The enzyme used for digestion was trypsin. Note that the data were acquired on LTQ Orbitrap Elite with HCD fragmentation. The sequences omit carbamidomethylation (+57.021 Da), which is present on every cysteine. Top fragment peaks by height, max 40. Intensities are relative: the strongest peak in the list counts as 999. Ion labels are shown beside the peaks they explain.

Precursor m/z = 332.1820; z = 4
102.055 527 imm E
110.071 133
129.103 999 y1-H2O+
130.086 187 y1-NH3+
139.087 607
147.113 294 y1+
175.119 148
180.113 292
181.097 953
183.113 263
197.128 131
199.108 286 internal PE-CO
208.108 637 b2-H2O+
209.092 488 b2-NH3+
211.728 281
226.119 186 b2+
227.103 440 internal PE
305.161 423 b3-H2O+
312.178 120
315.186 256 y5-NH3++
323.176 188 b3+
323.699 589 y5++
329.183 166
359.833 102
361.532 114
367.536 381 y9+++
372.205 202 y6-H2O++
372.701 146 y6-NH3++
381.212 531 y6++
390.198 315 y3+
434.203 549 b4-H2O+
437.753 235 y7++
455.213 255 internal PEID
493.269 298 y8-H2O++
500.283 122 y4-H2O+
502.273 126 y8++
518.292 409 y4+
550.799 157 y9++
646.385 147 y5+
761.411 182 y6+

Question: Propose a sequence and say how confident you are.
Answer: QPPEIDKKNEK
Certainty: 99%
Other possibilities: n/a